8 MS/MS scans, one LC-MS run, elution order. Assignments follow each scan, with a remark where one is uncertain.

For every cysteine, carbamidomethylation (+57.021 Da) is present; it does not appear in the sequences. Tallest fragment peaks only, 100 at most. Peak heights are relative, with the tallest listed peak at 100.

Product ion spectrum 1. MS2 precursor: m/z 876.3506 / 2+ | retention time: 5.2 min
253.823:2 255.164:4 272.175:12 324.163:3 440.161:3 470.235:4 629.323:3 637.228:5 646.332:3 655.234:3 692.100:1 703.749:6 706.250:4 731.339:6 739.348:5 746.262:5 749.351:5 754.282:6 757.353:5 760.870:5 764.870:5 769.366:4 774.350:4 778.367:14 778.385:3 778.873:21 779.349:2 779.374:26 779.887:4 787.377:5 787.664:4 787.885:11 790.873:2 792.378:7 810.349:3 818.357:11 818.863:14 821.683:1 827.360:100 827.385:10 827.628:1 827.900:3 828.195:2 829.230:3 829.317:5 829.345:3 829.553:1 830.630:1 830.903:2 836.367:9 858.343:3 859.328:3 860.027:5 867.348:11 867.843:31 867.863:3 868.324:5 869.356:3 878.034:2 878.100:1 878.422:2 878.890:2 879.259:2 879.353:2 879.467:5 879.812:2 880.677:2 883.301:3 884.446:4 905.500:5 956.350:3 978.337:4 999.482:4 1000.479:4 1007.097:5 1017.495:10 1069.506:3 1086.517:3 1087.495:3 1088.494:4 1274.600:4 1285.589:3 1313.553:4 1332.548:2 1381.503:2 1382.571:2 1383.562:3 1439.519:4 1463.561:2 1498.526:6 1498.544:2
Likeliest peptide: RPSSSASTKDS(ph)ES(ph)PR - secure, 99%
Fragment annotation: 827.36 prec-98(2+) | 867.84 prec-17(2+) | 272.18 y2 | 867.35 prec-18(2+) | 1017.50 b10 | 757.35 b8-17 | 637.23 y5-98 | 470.24 y4-98 | 1000.48 b10-17 | 884.45 b9-18 | 978.34 y7 | 1313.55 b12 | 706.25 y12(2+) | 999.48 b10-18 | 1086.52 b11-98 | 324.16 b3-17 | 1383.56 b13-98 13C | 1498.54 y13 | 1382.57 b13-98

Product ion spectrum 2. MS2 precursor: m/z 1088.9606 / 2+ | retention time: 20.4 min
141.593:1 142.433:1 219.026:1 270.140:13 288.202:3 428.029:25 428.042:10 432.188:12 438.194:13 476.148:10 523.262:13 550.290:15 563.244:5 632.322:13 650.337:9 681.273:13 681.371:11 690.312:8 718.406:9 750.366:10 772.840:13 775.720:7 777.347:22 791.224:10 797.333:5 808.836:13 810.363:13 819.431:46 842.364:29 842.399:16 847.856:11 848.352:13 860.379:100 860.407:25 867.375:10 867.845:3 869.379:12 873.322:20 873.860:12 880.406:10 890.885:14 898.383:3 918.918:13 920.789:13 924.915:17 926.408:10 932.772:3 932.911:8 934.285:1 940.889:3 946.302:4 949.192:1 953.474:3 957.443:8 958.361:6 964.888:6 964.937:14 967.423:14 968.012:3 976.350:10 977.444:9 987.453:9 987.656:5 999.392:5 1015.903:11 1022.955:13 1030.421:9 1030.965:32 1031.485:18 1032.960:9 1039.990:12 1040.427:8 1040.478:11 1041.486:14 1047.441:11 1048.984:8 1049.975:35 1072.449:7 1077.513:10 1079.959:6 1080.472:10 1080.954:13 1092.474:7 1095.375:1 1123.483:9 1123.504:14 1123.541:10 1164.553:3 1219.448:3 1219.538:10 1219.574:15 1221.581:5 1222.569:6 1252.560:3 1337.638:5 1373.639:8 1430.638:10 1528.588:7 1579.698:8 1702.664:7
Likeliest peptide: (pyro)-QSEKPHST(ph)PPQSCTSDLSK - probable, 85%; or other - outside chance, 15%
Fragment annotation: 860.38 b8-98 | 777.35 b7 | 1219.57 y11 | 438.19 b4-18 | 632.32 y6-18 | 810.36 y7 | 1039.99 prec-98(2+) | 1015.90 b18(2+) | 650.34 y6 | 957.44 b9-98 | 690.31 b6 | 958.36 b8 | 1079.96 prec-18(2+)

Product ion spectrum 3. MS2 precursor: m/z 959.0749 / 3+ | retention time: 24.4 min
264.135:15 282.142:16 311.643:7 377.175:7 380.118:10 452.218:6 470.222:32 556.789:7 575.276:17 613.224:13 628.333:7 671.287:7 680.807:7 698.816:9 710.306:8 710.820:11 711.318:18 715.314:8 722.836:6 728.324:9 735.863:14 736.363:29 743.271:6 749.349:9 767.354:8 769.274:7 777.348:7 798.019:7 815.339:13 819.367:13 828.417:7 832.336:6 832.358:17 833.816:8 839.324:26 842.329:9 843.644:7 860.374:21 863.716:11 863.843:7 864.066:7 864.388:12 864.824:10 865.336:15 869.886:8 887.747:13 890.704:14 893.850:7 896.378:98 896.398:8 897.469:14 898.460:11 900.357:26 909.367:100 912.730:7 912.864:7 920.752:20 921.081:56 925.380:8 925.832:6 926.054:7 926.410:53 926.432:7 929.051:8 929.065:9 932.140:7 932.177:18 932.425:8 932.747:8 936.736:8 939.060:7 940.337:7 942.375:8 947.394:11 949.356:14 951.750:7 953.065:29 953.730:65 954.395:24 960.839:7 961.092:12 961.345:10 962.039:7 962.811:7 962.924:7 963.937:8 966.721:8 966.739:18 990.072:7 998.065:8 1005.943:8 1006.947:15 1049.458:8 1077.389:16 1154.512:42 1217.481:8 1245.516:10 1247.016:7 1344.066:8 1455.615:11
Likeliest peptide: TS(ph)PTTPEASATNS(ph)PCTSKPATPAPSEK - outside chance, 25%; or TSPTT(ph)PEASATNS(ph)PCTSKPATPAPSEK - outside chance, 20%; or T(ph)SPTTPEASATNS(ph)PCTSKPATPAPSEK - outside chance, 5%; or other - uncertain, 50%
Positional isomers that this scan does not fully resolve.
Fragment annotation (first sequence): 926.41 prec-98(3+) | 1154.51 y22(2+) | 470.22 b5-98 | 953.07 prec-18(3+) | 865.34 b8 | 897.47 y9 | 735.86 y14(2+) | 819.37 y15(2+) | 767.35 b8-98 | 1005.94 y19(2+) | 628.33 y6

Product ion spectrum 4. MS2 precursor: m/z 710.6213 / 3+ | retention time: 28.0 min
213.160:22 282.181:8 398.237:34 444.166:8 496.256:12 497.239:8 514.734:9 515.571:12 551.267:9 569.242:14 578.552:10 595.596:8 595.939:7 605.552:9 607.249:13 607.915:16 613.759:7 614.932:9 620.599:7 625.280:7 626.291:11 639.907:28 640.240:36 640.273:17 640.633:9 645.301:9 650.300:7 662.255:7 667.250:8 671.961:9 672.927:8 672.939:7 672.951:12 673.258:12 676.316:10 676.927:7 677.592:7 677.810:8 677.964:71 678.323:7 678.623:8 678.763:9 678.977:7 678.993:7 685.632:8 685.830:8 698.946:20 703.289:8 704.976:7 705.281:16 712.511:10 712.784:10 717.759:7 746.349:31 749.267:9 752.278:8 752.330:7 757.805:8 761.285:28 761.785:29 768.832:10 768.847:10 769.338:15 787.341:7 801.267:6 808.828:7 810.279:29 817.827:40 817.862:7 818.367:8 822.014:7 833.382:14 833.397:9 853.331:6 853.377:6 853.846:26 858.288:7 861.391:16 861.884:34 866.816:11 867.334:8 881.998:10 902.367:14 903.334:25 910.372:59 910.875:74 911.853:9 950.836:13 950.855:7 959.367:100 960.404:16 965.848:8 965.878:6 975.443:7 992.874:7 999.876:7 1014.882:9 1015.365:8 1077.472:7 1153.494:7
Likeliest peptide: LVNALS(ph)EDT(ph)GHSSYPSHR - probable, 85%; or other - outside chance, 15%
Fragment annotation: 959.37 y16(2+) | 910.88 y16-98(2+) 13C | 677.96 prec-98(3+) | 910.37 y16-98(2+) | 817.83 y14-98(2+) | 640.24 b11-18(2+) | 398.24 b4 | 746.35 y6 | 810.28 y13(2+) | 761.79 y13-98(2+) 13C | 761.29 y13-98(2+) | 639.91 y16(3+) | 213.16 b2 | 769.34 b14-98(2+) 13C | 673.26 y17(3+) 13C | 496.26 y4 | 866.82 y14(2+) | 768.83 b14-98(2+) | 833.40 y7 | 672.93 y17(3+) | 950.86 y16-17(2+) | 662.26 y11(2+) | 999.88 y17-18(2+) | 678.32 b6 | 801.27 y13-18(2+)

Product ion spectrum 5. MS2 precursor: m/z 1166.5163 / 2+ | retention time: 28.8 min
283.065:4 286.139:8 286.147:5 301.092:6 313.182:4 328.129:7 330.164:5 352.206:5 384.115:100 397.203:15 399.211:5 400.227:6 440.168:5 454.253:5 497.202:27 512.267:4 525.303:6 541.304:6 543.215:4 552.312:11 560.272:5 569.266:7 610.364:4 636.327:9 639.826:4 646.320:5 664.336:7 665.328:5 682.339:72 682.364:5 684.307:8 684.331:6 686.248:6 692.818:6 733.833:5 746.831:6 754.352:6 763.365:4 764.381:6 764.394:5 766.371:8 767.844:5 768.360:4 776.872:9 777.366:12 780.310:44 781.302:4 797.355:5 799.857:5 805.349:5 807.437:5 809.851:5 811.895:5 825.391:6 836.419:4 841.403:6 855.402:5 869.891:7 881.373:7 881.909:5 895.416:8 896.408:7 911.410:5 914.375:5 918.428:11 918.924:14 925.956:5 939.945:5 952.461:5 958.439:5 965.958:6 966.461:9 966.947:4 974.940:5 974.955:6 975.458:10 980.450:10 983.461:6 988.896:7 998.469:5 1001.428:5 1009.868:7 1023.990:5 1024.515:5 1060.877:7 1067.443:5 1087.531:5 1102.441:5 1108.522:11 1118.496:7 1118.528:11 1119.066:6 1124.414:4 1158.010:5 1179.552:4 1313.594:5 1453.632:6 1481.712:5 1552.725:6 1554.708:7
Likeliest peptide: APAPSKPGESQESQGTPGELPST(ph) - favoured, 65%; or APAPSKPGESQESQGTPGELPS(ph)T - outside chance, 25%
Positional isomers that this scan does not fully resolve.
Fragment annotation (first sequence): 384.12 y3 | 682.34 y7-98 | 780.31 y7 | 497.20 y4 | 918.92 b19(2+) 13C | 918.43 b19(2+) | 552.31 b6 | 975.46 b20(2+) 13C | 776.87 b16(2+) | 966.46 b20-17(2+) | 286.14 y3-98 | 881.37 y8 | 974.96 b20(2+) | 825.39 b17(2+) | 1552.73 b16 | 965.96 b20-18(2+) | 1158.01 prec-17(2+) | 768.36 b16-17(2+) | 1179.55 b12

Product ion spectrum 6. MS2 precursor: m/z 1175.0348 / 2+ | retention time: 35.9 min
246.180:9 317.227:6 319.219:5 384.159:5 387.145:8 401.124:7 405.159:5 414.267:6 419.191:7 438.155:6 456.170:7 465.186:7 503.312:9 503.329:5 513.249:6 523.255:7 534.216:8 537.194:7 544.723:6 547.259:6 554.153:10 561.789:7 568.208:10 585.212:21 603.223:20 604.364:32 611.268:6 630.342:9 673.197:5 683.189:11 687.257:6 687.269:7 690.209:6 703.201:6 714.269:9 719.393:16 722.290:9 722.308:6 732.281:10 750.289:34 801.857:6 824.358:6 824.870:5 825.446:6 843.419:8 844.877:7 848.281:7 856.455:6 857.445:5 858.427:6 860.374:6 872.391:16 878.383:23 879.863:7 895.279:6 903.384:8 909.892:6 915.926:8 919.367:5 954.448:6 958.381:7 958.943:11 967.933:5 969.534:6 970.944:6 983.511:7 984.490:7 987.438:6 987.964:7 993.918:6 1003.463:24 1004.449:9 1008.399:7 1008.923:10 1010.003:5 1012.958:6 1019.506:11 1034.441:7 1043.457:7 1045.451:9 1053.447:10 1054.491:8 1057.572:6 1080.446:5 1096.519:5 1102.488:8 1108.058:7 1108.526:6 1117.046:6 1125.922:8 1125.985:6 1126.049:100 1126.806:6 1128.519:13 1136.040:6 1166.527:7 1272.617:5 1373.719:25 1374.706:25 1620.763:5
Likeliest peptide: S(ph)ESTSEFKPGYSLHDTSVAVK - uncertain, 50%; or SESTS(ph)EFKPGYSLHDTSVAVK - outside chance, 30%; or SES(ph)TSEFKPGYSLHDTSVAVK - outside chance, 15%
Positional isomers that this scan does not fully resolve.
Fragment annotation (first sequence): 1126.05 prec-98(2+) | 750.29 b7-98 | 604.36 y6 | 1373.72 y13 | 1003.46 b19-98(2+) | 878.38 b8-98 | 603.22 b6-98 | 719.39 y7 | 683.19 b6-18 | 554.15 b5-18 | 503.31 y5 | 246.18 y2 | 387.15 b4-98 | 848.28 b7 | 1166.53 prec-17(2+) | 1043.46 b19-18(2+) | 958.38 b17-18(2+) | 1008.40 b18-17(2+) | 983.51 y18(2+) | 856.46 y8 | 969.53 y9 | 824.36 b15-98(2+) | 967.93 b18-98(2+) | 405.16 int ESTS

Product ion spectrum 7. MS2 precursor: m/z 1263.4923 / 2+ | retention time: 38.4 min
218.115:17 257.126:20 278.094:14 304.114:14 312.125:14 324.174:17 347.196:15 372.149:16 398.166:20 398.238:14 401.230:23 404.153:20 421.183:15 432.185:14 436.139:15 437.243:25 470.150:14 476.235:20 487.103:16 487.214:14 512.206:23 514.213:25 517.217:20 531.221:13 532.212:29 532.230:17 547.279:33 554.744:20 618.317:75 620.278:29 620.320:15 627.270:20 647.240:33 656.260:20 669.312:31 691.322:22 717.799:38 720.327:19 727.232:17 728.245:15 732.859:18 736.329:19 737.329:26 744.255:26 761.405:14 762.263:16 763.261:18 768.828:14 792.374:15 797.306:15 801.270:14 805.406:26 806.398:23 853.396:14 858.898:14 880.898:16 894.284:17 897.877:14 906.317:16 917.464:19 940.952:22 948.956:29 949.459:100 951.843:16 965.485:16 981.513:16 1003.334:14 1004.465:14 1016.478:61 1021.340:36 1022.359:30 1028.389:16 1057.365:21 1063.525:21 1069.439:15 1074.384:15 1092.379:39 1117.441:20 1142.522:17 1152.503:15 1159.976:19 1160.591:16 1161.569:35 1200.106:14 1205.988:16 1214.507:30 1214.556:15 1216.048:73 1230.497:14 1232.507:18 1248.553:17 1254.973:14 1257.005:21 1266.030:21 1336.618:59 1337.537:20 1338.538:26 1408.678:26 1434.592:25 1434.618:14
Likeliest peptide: M(ox)GAQQDDGSDAPPGS(ph)PDWAGDVTR - secure, 99%
Fragment annotation: 618.32 y6 | 1016.48 y9 | 1336.62 y13-98 | 1092.38 b11 | 717.80 y13(2+) | 1021.34 b10 | 547.28 y5 | 647.24 b6 | 1214.51 prec-98(2+) | 532.21 b5 | 620.28 y12-98(2+) | 1338.54 y12 13C | 744.26 b7-18 | 1434.59 y13 | 404.15 b4 | 1117.44 y21-17(2+) | 1337.54 y12 | 1142.52 y11-98 | 762.26 b7 | 372.15 int QQD | 906.32 b9 | 1074.38 b11-18 | 1003.33 b10-18 | 1254.97 prec-17(2+) | 801.27 b8-18

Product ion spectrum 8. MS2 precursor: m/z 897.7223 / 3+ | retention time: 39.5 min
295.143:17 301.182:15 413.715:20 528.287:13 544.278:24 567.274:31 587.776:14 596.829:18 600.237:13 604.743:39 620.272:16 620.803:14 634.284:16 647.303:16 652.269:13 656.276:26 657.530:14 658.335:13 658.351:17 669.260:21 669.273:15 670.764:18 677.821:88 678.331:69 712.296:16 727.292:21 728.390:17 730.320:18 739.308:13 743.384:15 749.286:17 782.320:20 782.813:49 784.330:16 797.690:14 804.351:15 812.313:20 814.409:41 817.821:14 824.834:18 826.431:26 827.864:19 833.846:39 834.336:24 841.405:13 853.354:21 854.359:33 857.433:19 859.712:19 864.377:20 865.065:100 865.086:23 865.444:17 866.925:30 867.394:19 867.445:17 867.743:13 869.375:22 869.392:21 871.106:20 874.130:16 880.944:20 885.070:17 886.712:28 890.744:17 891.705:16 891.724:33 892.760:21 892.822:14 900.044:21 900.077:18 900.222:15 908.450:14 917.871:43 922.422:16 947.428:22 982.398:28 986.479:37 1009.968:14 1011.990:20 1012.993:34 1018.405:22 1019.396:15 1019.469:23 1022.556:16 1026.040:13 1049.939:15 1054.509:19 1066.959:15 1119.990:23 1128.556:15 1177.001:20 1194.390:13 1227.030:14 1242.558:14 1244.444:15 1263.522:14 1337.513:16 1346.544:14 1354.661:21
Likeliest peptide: T(ph)HTDSSEKELEPEAAEEALENGPK - favoured, 70%; or THTDS(ph)SEKELEPEAAEEALENGPK - outside chance, 10%; or THT(ph)DSSEKELEPEAAEEALENGPK - outside chance, 5%; or THTDSS(ph)EKELEPEAAEEALENGPK - outside chance, 5%
Positional isomers that this scan does not fully resolve.
Fragment annotation (first sequence): 865.07 prec-98(3+) | 677.82 y13(2+) | 917.87 b16(2+) | 604.74 b10(2+) | 986.48 y9 | 891.72 prec-18(3+) | 982.40 b17(2+) | 544.28 y5 | 853.35 b15(2+) | 1354.66 y13 | 782.32 b13(2+) | 857.43 y8 | 728.39 y7 | 1337.51 b11 | 620.27 b11-98(2+) | 1128.56 y11 | 804.35 b15-98(2+) | 301.18 y3 | 669.27 b11(2+) | 817.82 b14(2+)

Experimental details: Organism of origin: Homo sapiens. Proteogenomic study of adenocarcinoma of the esophagogastric junction (AEG), profiling the proteome and phosphoproteome of tumor tissues and paired normal adjacent tissues from 103 untreated patients. Tumor versus normal differences and proteomic subtypes of tumors were examined. Enzyme: trypsin. Instrument = autoflex.